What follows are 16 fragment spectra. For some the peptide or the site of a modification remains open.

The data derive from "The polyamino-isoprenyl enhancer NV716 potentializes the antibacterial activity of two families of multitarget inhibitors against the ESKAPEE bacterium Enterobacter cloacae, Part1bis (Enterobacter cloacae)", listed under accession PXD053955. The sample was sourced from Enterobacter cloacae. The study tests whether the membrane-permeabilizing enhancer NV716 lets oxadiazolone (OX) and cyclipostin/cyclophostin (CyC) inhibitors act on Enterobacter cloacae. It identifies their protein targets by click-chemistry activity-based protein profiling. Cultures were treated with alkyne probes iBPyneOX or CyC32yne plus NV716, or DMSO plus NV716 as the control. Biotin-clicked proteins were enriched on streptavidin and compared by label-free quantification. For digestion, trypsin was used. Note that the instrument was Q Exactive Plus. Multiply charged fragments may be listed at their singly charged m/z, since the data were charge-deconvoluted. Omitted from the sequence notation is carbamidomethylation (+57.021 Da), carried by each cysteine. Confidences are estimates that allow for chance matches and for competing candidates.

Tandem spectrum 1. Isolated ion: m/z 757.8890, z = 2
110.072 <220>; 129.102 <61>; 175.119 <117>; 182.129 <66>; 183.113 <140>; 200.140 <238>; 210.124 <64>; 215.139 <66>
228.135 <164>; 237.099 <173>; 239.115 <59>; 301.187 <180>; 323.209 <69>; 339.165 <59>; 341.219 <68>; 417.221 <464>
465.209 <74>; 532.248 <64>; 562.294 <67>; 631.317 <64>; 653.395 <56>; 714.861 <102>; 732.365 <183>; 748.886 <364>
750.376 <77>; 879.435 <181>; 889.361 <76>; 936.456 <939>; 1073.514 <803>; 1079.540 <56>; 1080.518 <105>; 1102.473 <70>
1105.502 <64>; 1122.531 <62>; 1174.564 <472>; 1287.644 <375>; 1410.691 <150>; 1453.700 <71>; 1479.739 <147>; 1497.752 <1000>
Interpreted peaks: 175.119 y1, 417.221 y4, 532.248 y5, 631.317 y6, 732.365 y7, 879.435 y8, 936.456 y9, 1073.514 y10, 1174.564 y11, 1287.644 y12, 228.135 b2, 341.219 b3, 210.124 b2-H2O, 323.209 b3-H2O, 562.294 b5-NH3, 200.140 a2, 748.886 precursor-H2O++, 215.139 internal LT, 239.115 internal TH, 110.072 imm H
Leading candidate: QVLTHGFTVDGQGR (0.99)
Formula: C65H103N21O21

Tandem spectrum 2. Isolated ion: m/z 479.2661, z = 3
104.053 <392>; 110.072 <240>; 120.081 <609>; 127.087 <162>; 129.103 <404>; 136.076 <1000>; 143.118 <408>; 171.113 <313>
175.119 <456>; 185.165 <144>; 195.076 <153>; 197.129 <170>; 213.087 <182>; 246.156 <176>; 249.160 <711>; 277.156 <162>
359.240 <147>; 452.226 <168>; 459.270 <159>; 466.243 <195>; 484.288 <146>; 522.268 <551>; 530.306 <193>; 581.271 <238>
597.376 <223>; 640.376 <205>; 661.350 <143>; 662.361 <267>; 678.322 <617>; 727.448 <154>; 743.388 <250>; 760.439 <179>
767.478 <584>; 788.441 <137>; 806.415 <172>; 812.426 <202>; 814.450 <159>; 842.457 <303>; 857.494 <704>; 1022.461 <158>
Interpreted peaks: 175.119 y1, 459.270 y5, 530.306 y6, 661.350 y7, 452.226 b5, 662.361 b7, 104.053 imm M, 110.072 imm H
Leading candidate: AHSGVPIIMAGAGVR (0.90)
Formula: C62H106N20O17S

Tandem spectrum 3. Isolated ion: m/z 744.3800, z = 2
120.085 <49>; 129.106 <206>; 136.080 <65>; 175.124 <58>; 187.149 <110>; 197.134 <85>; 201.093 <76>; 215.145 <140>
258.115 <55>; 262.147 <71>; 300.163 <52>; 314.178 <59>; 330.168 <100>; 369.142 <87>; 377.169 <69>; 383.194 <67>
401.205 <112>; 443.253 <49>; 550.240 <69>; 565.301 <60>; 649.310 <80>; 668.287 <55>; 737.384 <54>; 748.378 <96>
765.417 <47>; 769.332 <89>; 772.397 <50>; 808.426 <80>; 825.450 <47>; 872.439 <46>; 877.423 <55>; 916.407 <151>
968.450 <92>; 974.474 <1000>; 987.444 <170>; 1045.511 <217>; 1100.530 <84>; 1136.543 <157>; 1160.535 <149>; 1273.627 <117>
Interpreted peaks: 550.240 y4, 649.310 y5, 748.378 y6, 877.423 y7, 974.474 y8, 1045.511 y9, 1160.535 y10, 1273.627 y11, 443.253 b4, 330.168 internal TLD, 401.205 internal TLDA
Leading candidate: ITLDAPEVVCTNR (0.99)
Formula: C62H106N18O22S

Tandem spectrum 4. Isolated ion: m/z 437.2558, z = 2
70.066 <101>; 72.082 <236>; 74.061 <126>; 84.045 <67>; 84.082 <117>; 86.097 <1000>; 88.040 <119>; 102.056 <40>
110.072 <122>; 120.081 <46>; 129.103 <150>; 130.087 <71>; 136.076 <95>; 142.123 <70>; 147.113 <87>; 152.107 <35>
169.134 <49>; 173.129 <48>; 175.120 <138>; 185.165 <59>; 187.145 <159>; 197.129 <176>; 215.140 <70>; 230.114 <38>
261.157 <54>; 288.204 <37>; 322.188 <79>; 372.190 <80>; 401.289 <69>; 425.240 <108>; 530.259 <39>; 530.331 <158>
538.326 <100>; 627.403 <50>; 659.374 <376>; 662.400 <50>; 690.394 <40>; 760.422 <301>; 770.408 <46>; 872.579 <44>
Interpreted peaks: 175.120 y1, 288.204 y2, 401.289 y3, 530.331 y4, 659.374 y5, 760.422 y6, 215.140 b2, 197.129 b2-H2O, 187.145 a2, 74.061 imm T, 84.045 imm E-H2O, 86.097 imm L/I, 102.056 imm E
Leading candidate: LTEEIIR (0.99)
Formula: C38H68N10O13

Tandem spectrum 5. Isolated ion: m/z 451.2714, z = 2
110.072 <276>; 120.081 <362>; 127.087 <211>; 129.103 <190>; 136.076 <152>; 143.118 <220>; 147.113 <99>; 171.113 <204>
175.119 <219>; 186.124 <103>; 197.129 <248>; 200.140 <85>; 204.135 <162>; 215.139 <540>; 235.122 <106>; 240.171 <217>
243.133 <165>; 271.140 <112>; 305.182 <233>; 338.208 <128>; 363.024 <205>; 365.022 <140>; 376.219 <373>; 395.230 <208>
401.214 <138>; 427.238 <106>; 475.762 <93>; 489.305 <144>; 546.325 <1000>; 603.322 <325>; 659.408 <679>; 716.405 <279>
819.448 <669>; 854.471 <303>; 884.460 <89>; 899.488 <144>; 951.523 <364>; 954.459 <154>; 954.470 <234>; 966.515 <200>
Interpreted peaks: 147.113 y1, 204.135 y2, 305.182 y3, 376.219 y4, 489.305 y5, 546.325 y6, 659.408 y7, 243.133 b2, 129.103 y1-H2O, 186.124 y2-H2O, 338.208 b3-H2O, 395.230 b4-H2O, 215.139 a2
Leading candidate: ELLGLATGK (0.99)
Formula: C40H72N10O13

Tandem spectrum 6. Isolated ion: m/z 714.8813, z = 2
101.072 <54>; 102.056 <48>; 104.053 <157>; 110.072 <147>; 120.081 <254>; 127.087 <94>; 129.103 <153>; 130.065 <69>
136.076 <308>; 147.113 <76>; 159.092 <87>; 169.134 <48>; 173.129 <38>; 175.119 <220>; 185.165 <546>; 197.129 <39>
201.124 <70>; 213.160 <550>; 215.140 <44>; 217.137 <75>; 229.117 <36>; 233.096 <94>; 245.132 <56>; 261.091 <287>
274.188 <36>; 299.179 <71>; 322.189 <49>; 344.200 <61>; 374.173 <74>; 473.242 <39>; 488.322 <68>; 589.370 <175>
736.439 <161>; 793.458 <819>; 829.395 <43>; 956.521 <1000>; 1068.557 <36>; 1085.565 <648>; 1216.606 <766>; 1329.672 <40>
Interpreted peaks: 175.119 y1, 274.188 y2, 488.322 y4, 589.370 y5, 736.439 y6, 793.458 y7, 956.521 y8, 1085.565 y9, 1216.606 y10, 213.160 b2, 344.200 b3, 473.242 b4, 185.165 a2, 197.129 internal TI-H2O, 215.140 internal TI, 217.137 internal LM-CO, 233.096 internal ME-CO, 245.132 internal LM, 261.091 internal ME, 374.173 internal LME, 102.056 imm E, 104.053 imm M, 120.081 imm F, 136.076 imm Y
Leading candidate: VLMEYGFTTIVR (0.99)
Formula: C66H105N15O18S

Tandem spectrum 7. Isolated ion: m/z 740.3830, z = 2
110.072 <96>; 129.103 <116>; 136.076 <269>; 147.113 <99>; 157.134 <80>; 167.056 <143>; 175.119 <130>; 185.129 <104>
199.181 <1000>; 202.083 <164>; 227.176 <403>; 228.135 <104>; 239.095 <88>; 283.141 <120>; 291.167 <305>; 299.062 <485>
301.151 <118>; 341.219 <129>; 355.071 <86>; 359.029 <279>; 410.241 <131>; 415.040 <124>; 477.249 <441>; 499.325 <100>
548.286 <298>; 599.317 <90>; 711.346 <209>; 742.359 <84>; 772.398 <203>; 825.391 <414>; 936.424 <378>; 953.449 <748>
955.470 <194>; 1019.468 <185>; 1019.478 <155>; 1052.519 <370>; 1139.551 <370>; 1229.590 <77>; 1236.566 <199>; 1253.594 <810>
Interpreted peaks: 147.113 y1, 291.167 y3, 477.249 y4, 548.286 y5, 711.346 y6, 825.391 y7, 953.449 y8, 1052.519 y9, 1139.551 y10, 1253.594 y11, 227.176 b2, 341.219 b3, 129.103 y1-H2O, 936.424 y8-NH3, 1236.566 y11-NH3, 410.241 b4-H2O, 1229.590 b11-NH3, 199.181 a2, 202.083 internal NS, 228.135 internal IN, 283.141 internal NSV-H2O, 301.151 internal NSV, 136.076 imm Y
Leading candidate: LINSVQNYAWGSK (0.99)
Formula: C67H102N18O20

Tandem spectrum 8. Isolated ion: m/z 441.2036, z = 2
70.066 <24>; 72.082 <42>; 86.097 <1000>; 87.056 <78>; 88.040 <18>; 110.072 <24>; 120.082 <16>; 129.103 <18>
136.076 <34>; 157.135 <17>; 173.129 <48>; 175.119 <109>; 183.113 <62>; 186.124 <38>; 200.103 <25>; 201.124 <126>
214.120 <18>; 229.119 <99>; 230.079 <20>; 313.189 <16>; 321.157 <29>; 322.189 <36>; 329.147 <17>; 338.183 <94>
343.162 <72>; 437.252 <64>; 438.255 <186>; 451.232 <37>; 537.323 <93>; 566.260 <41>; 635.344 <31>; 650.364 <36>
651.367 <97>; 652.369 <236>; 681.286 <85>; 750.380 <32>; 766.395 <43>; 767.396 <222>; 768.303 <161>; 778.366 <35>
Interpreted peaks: 175.119 y1, 322.189 y2, 451.232 y3, 566.260 y4, 681.286 y5, 201.124 b2, 183.113 b2-H2O, 173.129 a2, 86.097 imm L/I, 88.040 imm D, 120.082 imm F
Leading candidate: LSDDEFR (0.99)
Formula: C37H56N10O15

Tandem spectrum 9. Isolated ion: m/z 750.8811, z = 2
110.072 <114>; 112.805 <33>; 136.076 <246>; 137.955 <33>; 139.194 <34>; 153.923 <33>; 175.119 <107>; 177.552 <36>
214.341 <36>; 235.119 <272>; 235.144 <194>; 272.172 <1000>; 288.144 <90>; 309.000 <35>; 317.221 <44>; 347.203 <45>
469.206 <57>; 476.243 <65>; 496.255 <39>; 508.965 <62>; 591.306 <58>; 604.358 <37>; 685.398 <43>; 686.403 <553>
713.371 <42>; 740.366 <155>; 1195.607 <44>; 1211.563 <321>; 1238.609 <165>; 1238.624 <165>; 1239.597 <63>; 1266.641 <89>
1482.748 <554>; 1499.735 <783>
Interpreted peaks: 175.119 y1, 272.172 y2, 740.366 y6, 1195.607 y10, 1266.641 y11, 235.119 b2, 288.144 b3-H2O, 469.206 internal PQQD, 110.072 imm H
Leading candidate: HPADQVIPQQDPR (0.90)
Formula: C64H101N21O21

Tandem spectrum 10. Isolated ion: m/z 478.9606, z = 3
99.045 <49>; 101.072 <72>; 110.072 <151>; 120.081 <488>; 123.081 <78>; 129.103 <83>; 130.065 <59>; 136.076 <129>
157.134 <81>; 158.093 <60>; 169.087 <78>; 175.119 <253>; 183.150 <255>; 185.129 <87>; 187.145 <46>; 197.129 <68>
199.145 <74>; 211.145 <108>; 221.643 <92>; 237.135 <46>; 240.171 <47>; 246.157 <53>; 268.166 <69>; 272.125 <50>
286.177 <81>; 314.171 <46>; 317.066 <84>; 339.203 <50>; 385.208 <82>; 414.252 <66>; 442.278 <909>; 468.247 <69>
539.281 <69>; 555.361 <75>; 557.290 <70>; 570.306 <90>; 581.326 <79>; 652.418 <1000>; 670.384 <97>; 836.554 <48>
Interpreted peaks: 175.119 y1, 246.157 y2, 442.278 y4, 221.643 y4++, 555.361 y5, 652.418 y6, 185.129 b2, 314.171 b3, 385.208 b4, 670.384 b7, 158.093 y1-NH3, 581.326 b6-H2O, 157.134 a2, 286.177 a3, 183.150 internal LP-CO, 197.129 internal PV, 211.145 internal LP, 268.166 internal PVA, 272.125 internal AEA
Leading candidate: IAEALTALPLPVAR (0.99)
Formula: C66H115N17O18

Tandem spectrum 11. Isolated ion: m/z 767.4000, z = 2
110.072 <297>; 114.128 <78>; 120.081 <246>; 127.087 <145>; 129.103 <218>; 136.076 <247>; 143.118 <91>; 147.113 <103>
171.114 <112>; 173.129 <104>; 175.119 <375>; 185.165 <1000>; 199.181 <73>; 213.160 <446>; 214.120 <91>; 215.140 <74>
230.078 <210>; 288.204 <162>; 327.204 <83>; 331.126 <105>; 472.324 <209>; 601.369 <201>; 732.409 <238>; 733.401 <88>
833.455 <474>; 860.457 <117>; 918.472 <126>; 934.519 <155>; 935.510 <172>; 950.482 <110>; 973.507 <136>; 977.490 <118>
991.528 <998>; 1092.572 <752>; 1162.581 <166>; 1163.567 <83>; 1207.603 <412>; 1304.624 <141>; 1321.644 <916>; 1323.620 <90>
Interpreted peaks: 175.119 y1, 288.204 y2, 472.324 y4, 601.369 y5, 732.409 y6, 833.455 y7, 991.528 y9, 1092.572 y10, 1207.603 y11, 1321.644 y12, 213.160 b2, 327.204 b3, 1304.624 y12-NH3, 185.165 a2, 214.120 internal VN, 230.078 internal ND, 331.126 internal NDT
Leading candidate: LVNDTGTTMEAILR (0.99)
Formula: C64H112N18O23S

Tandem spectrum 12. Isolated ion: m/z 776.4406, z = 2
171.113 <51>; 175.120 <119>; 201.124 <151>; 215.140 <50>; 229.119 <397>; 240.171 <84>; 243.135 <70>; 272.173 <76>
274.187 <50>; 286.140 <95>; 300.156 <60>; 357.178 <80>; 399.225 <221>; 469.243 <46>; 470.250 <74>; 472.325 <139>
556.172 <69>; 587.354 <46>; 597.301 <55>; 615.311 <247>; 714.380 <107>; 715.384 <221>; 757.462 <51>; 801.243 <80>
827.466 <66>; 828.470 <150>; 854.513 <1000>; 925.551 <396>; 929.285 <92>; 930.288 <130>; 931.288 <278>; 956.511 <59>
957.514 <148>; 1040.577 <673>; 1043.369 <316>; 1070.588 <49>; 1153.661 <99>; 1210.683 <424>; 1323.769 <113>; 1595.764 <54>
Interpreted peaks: 175.120 y1, 472.325 y4, 587.354 y5, 757.462 y7, 854.513 y8, 925.551 y9, 1040.577 y10, 1153.661 y11, 1210.683 y12, 1323.769 y13, 229.119 b2, 399.225 b4, 201.124 a2, 171.113 internal IG, 215.140 internal EI-CO, 243.135 internal EI, 286.140 internal GID, 300.156 internal EIG, 357.178 internal GIDA
Leading candidate: VEIGIDAPGIDALLR (0.99)
Formula: C69H118N18O22

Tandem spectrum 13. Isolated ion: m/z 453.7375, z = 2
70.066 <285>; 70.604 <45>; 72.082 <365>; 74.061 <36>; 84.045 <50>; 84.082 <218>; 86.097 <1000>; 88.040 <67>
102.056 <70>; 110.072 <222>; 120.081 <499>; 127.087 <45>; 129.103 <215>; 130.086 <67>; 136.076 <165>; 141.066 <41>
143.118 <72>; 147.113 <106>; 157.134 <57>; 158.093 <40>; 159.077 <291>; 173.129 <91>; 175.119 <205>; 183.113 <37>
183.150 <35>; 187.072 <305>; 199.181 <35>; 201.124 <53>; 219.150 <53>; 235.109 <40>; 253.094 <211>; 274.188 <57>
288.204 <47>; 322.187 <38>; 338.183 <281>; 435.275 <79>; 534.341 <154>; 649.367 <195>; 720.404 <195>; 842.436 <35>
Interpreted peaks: 175.119 y1, 322.187 y2, 435.275 y3, 534.341 y4, 649.367 y5, 720.404 y6, 187.072 b2, 158.093 y1-NH3, 88.040 a1, 159.077 a2, 72.082 imm V, 86.097 imm L/I, 120.081 imm F
Leading candidate: DAADVIFR (0.50); DAADVLFR (0.50)
I/L variants: identical fragment masses.

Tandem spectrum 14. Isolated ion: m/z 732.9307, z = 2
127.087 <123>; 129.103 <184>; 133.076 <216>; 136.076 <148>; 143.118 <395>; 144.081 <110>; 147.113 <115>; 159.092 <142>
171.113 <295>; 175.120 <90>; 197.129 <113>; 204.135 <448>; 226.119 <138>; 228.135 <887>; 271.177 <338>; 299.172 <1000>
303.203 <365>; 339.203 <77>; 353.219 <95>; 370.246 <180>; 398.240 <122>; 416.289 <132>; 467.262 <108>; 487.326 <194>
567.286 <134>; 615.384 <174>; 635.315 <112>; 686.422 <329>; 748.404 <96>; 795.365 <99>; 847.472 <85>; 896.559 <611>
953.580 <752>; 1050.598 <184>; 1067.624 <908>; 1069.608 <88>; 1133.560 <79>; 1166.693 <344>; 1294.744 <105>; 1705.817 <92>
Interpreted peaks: 147.113 y1, 204.135 y2, 303.203 y3, 416.289 y4, 487.326 y5, 615.384 y6, 686.422 y7, 896.559 y9, 953.580 y10, 1067.624 y11, 1166.693 y12, 1294.744 y14, 171.113 b2, 228.135 b3, 299.172 b4, 398.240 b5, 129.103 y1-H2O, 1050.598 y11-NH3, 143.118 a2, 271.177 a4, 370.246 a5, 339.203 internal GPIA
Leading candidate: AVGAVNGPIAQAIVGK (0.99)
Formula: C65H113N19O19

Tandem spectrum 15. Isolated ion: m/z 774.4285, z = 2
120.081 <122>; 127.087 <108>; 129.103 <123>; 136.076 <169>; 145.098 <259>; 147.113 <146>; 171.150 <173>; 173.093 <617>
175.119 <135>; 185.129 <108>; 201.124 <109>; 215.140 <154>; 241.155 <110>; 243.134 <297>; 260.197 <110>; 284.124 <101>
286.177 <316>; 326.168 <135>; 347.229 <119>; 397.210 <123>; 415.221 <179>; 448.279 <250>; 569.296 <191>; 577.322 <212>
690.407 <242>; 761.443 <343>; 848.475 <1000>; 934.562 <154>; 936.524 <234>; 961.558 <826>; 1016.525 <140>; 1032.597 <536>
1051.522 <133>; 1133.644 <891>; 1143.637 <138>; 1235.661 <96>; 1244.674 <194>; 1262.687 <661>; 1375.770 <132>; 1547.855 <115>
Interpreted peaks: 147.113 y1, 260.197 y2, 347.229 y3, 448.279 y4, 577.322 y5, 690.407 y6, 761.443 y7, 848.475 y8, 961.558 y9, 1032.597 y10, 1133.644 y11, 1262.687 y12, 1375.770 y13, 173.093 b2, 286.177 b3, 415.221 b4, 129.103 y1-H2O, 1244.674 y12-H2O, 397.210 b4-H2O, 569.296 b6-H2O, 145.098 a2, 1547.855 precursor, 185.129 internal AI, 201.124 internal LS, 215.140 internal IE-CO, 243.134 internal IE
Leading candidate: TAIETALSALETSLK (0.99)
Formula: C67H118N16O25

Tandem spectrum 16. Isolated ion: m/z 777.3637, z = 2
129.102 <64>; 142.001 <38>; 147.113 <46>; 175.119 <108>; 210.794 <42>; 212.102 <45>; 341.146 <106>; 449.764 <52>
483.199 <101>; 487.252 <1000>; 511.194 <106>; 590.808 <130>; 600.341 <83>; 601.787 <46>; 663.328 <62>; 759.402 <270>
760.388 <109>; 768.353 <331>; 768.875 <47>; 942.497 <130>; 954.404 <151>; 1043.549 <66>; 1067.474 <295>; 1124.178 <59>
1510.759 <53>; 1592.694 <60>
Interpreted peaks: 147.113 y1, 487.252 y5, 600.341 y6, 942.497 y10, 1043.549 y11, 590.808 y12++, 511.194 b5, 954.404 b10, 1067.474 b11, 129.102 y1-H2O, 483.199 a5, 768.353 precursor-H2O++
Leading candidate: DNSGHTGVGEIPGGEK (0.90)
Formula: C63H100N20O26